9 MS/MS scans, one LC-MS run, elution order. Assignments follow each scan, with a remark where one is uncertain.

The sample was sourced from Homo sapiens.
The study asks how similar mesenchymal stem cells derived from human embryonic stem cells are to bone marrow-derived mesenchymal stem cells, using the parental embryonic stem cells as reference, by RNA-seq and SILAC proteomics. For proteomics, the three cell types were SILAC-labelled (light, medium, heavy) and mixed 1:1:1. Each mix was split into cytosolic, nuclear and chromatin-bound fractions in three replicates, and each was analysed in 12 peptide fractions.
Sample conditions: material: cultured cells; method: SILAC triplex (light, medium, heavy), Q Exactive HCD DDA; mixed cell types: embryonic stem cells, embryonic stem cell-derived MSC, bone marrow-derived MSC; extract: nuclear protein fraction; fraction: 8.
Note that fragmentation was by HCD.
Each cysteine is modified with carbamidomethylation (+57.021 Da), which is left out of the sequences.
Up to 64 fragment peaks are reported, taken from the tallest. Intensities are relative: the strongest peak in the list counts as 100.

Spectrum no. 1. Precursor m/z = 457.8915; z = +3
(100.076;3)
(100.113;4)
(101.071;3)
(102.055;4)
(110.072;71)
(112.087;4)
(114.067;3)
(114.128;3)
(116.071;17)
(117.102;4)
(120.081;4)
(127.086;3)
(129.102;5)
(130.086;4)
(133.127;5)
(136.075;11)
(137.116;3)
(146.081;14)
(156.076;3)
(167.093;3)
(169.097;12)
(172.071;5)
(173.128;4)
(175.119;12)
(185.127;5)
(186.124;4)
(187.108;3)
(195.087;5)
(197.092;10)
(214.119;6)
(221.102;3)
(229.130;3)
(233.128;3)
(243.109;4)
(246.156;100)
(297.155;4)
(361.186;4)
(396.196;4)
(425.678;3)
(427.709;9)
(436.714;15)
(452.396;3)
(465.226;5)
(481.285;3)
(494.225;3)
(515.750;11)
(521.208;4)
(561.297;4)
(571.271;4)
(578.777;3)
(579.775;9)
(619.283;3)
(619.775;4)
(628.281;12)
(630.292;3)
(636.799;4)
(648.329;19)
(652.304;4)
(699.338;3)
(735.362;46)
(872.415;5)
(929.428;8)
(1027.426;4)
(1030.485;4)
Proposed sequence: VNGATGHSSSLDAR
How sure: very strong, 99%
Assigned peaks: 246.156 = y2 | 110.072 = imm(H) | 735.362 = y7 | 648.329 = y6 | 436.714 = y8²⁺ | 175.119 = y1 | 628.281 = y13-NH3²⁺ | 515.750 = y10²⁺ | 197.092 = b2-NH3 | 579.775 = y12²⁺ | 427.709 = y8-H2O²⁺ | 929.428 = y9 | 214.119 = b2 | 172.071 = int. NG | 872.415 = y8 | 465.226 = y9²⁺ | 195.087 = int. GH | 636.799 = y13²⁺ | 1030.485 = y10 | 243.109 = int. NGA | 571.271 = y12-NH3²⁺ | 561.297 = y5 | 361.186 = y3 | 112.087 = imm(R-NH3) | 186.124 = a2 | 229.130 = y2-NH3 | 167.093 = int. GH-CO

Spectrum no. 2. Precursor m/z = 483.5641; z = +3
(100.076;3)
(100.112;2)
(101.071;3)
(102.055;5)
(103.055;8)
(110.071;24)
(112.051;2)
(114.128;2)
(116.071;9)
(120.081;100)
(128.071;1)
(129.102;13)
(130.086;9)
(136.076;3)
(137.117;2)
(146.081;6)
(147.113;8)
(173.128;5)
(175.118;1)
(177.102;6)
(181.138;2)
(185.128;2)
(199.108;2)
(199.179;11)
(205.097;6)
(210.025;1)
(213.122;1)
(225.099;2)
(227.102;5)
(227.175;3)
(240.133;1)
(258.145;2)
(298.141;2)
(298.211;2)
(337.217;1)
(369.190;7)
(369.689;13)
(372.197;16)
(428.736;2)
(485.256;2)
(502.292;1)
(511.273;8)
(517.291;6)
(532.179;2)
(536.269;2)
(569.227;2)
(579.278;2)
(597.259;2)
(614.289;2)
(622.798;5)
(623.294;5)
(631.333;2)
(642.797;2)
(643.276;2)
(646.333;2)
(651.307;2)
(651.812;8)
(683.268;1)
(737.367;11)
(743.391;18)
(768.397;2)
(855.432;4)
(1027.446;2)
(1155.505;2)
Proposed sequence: FGSSNTSHENLQK
How sure: very strong, 99%
Assigned peaks: 120.081 = imm(F) | 110.071 = imm(H) | 129.102 = y1-H2O | 130.086 = y1-NH3 | 147.113 = y1 | 205.097 = b2 | 177.102 = a2 | 623.294 = y11²⁺+i | 622.798 = y11²⁺ | 102.055 = imm(E) | 855.432 = y7 | 101.071 = imm(Q) | 651.307 = y12²⁺ | 614.289 = y11-NH3²⁺ | 768.397 = y6 | 579.278 = y10²⁺ | 643.276 = b12-NH3²⁺ | 631.333 = y5 | 258.145 = y2-NH3 | 225.099 = int. SH | 502.292 = y4

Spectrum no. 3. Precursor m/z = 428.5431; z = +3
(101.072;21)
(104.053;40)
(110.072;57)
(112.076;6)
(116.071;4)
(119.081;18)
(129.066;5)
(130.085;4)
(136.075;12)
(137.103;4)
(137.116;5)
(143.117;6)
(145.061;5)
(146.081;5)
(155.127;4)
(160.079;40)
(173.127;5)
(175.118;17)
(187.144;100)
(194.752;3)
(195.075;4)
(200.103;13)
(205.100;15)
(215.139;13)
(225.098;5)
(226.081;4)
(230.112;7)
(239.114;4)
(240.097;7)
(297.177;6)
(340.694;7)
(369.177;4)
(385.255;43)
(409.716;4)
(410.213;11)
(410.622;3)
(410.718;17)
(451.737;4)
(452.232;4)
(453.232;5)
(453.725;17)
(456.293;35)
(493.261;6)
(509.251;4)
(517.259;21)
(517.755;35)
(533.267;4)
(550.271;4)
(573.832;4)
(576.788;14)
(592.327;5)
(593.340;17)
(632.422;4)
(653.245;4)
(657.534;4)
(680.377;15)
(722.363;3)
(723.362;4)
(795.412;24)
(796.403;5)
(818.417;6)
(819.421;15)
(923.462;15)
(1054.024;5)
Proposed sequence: MTQQDSHAPLR
How sure: very strong, 99%
Assigned peaks: 110.072 = imm(H) | 385.255 = y3 | 104.053 = imm(M) | 456.293 = y4 | 517.755 = y9-NH3²⁺ | 795.412 = y7 | 101.072 = imm(Q) | 517.259 = y9-H2O²⁺ | 453.725 = y8-NH3²⁺ | 593.340 = y5 | 175.118 = y1 | 205.100 = a2 | 680.377 = y6 | 923.462 = y8 | 576.788 = y10²⁺ | 230.112 = int. TQ | 340.694 = y6²⁺ | 297.177 = y5²⁺ | 453.232 = y8-H2O²⁺ | 225.098 = int. SH

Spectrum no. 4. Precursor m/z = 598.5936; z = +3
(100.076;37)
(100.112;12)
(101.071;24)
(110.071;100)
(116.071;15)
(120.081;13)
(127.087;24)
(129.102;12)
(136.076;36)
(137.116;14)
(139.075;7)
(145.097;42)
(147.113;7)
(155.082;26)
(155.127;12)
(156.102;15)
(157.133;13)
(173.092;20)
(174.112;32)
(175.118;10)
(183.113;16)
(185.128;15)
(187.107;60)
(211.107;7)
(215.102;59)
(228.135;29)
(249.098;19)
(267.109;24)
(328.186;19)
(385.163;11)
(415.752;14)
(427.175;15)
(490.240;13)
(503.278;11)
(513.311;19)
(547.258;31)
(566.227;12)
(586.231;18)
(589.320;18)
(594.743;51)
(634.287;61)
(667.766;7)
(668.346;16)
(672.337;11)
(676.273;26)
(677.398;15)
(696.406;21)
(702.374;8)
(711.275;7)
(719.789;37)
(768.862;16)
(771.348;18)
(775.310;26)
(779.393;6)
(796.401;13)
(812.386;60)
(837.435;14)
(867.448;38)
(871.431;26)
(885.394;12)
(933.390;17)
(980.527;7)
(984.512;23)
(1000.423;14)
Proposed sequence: LNQSYGMDNHSGGGGGSR
How sure: very strong, 99%
Assigned peaks: 110.071 = imm(H) | 634.287 = y8 | 594.743 = y13²⁺ | 719.789 = y15²⁺ | 136.076 = imm(Y) | 547.258 = y7 | 228.135 = b2 | 676.273 = y14²⁺ | 775.310 = y16-NH3²⁺ | 101.071 = imm(Q) | 771.348 = y9 | 586.231 = y13-NH3²⁺ | 1000.423 = y11 | 490.240 = y6 | 885.394 = y10 | 566.227 = y12²⁺ | 175.118 = y1 | 211.107 = b2-NH3 | 711.275 = y15-NH3²⁺ | 667.766 = y14-NH3²⁺

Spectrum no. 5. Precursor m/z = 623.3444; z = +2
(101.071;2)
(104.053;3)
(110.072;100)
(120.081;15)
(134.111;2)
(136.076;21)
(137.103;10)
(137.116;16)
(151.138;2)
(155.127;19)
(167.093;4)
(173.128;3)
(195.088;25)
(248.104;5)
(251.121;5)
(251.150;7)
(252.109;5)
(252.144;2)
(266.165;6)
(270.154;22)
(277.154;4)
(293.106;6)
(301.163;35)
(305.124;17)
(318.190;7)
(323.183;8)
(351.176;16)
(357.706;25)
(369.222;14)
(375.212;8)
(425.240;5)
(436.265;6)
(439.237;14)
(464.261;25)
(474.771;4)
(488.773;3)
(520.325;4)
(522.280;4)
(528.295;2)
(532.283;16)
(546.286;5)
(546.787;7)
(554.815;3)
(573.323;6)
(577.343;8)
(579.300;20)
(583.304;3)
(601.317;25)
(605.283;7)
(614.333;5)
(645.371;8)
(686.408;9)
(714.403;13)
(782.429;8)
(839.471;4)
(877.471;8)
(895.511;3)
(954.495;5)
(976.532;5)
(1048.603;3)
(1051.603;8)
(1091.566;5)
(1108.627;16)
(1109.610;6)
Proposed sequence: HGRIHRNLN[Deamidated]K
How sure: weak, 55%
Not ruled out: HGRIHRN[Deamidated]LNK - very weak, 35%
Assigned peaks for the first candidate: 110.072 = imm(H) | 195.088 = b2 | 1108.627 = y9 | 782.429 = y6 | 1051.603 = y8 | 645.371 = y5 | 323.183 = y5²⁺ | 614.333 = parent-H2O²⁺ | 167.093 = a2 | 895.511 = y7 | 554.815 = y9²⁺

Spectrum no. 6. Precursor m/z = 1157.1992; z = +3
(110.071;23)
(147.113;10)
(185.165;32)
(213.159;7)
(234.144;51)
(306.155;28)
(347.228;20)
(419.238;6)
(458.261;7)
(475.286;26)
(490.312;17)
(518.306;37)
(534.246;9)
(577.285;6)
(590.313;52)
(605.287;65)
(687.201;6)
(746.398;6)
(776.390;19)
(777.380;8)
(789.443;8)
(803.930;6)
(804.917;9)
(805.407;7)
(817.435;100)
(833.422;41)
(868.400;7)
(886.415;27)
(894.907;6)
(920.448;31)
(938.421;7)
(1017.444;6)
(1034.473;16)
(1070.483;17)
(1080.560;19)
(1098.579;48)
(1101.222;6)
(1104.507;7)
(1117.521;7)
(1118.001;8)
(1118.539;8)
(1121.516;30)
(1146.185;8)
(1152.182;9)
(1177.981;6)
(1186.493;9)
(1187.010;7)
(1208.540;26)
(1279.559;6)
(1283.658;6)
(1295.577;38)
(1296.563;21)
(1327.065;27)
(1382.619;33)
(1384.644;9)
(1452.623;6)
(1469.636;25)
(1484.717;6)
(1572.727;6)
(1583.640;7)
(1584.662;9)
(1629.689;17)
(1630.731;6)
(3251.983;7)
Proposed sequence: LVPAHPMAPPSPSTTSSNNNSSSSSNSGWDQLSK
How sure: very strong, 99%
Assigned peaks: 817.435 = b8 | 605.287 = int. PAHPMA | 590.313 = y5 | 234.144 = y2 | 1098.579 = b11 | 833.422 = y7 | 1295.577 = y12 | 518.306 = b5 | 1382.619 = y13 | 185.165 = a2 | 920.448 = y8 | 1121.516 = y10 | 306.155 = int. PAH | 1327.065 = y26²⁺ | 1208.540 = y11 | 475.286 = y4 | 1469.636 = y14 | 110.071 = imm(H) | 347.228 = y3 | 776.390 = y6 | 1080.560 = b11-H2O | 490.312 = a5 | 1034.473 = y9 | 147.113 = y1 | 534.246 = int. PAHPM | 1186.493 = y23²⁺ | 777.380 = b16-H2O²⁺ | 789.443 = a8 | 213.159 = b2 | 458.261 = y4-NH3 | 1104.507 = y10-NH3 | 746.398 = b7 | 1017.444 = y9-NH3 | 1452.623 = y14-NH3 | 1177.981 = y23-NH3²⁺

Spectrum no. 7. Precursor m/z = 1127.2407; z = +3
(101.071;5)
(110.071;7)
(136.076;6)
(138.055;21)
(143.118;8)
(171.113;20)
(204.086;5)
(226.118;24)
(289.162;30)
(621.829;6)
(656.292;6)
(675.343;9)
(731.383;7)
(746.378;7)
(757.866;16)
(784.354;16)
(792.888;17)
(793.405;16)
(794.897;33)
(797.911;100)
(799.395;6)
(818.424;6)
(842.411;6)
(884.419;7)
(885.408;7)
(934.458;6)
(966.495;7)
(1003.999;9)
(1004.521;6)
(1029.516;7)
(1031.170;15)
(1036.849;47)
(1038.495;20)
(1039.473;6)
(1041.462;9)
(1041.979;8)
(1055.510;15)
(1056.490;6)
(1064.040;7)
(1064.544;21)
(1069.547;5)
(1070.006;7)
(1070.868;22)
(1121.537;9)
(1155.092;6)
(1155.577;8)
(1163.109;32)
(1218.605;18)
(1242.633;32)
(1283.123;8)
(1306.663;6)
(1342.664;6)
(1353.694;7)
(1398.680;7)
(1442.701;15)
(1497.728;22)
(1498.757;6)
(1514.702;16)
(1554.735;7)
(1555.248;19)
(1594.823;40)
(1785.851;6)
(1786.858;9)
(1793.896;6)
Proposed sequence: VATPQSSQQQPTPVHAQPPGTPLSQAAASIDNR
How sure: strong, 90%
Assigned peaks: 797.911 = y16²⁺ | 1036.849 = y30³⁺ | 1594.823 = y16 | 1242.633 = y12 | 1163.109 = y23²⁺ | 289.162 = y2 | 226.118 = int. PQ | 1497.728 = y29-NH3²⁺ | 171.113 = b2 | 1038.495 = b10-NH3 | 1218.605 = y24-NH3²⁺ | 1055.510 = b10 | 675.343 = y6 | 143.118 = a2 | 746.378 = y7 | 1398.680 = y27²⁺ | 110.071 = imm(H) | 1064.040 = y21²⁺ | 621.829 = y12²⁺ | 799.395 = b8 | 1793.896 = y18 | 1069.547 = b21²⁺ | 101.071 = imm(Q)

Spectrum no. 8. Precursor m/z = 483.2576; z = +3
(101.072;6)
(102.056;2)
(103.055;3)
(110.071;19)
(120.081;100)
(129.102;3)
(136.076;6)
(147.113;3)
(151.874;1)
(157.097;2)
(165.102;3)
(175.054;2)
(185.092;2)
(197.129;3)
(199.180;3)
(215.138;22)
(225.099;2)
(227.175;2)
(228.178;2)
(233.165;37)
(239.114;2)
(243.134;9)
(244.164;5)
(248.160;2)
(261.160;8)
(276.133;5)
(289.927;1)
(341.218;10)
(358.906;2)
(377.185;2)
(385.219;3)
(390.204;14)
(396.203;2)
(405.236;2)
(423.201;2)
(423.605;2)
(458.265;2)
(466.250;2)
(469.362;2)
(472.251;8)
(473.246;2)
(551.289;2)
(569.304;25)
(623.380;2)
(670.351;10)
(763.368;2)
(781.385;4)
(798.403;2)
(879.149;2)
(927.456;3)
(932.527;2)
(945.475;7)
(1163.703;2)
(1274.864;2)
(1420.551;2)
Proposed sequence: FIELFQTPSHTK
How sure: very strong, 99%
Assigned peaks: 120.081 = imm(F) | 233.165 = a2 | 569.304 = y5 | 215.138 = int. IE-CO | 110.071 = imm(H) | 390.204 = b3 | 670.351 = y6 | 243.134 = int. IE | 472.251 = y4 | 261.160 = b2 | 945.475 = y8 | 101.072 = imm(Q) | 276.133 = int. FQ | 781.385 = y7-NH3 | 385.219 = y3 | 129.102 = y1-H2O | 147.113 = y1 | 551.289 = y5-H2O | 473.246 = y8²⁺ | 798.403 = y7 | 157.097 = int. PS-CO | 102.056 = imm(E) | 185.092 = int. PS | 248.160 = y2 | 225.099 = int. SH | 239.114 = int. HT | 423.201 = int. TPSH

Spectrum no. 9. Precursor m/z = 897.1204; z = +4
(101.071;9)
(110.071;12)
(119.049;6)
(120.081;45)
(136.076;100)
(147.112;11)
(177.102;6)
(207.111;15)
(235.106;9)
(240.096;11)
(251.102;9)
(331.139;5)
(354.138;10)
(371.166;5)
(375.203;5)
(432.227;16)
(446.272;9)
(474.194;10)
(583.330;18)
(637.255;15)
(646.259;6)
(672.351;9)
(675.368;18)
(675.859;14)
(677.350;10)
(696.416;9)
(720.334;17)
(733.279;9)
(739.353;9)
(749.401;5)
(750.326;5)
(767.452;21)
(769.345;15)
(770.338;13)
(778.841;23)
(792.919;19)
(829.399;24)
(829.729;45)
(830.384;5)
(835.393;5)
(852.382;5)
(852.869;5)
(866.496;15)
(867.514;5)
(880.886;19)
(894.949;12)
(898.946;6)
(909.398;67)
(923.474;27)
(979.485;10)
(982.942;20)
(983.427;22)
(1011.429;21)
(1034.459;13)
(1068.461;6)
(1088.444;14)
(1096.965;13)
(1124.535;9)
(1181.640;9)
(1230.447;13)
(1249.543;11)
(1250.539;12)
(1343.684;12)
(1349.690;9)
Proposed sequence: AYGGGGGGSSYGGSDYGNGFGGFGSYSQHQSSYGPMK
How sure: strong, 90%
Assigned peaks: 136.076 = imm(Y) | 909.398 = y17²⁺ | 120.081 = imm(F) | 778.841 = y14²⁺ | 1011.429 = y19²⁺ | 982.942 = y18²⁺ | 880.886 = y16²⁺ | 432.227 = y4 | 769.345 = y7 | 207.111 = a2 | 1088.444 = y21-NH3²⁺ | 770.338 = y14-NH3²⁺ | 1096.965 = y21²⁺ | 1034.459 = y9 | 1230.447 = b15 | 110.071 = imm(H) | 1250.539 = y11+i | 1249.543 = y11 | 147.112 = y1 | 251.102 = int. SY | 101.071 = imm(Q) | 235.106 = b2 | 733.279 = b10-H2O | 1068.461 = y20²⁺ | 646.259 = b9-H2O | 331.139 = b4-H2O | 750.326 = y13²⁺ | 375.203 = y3 | 852.382 = y15²⁺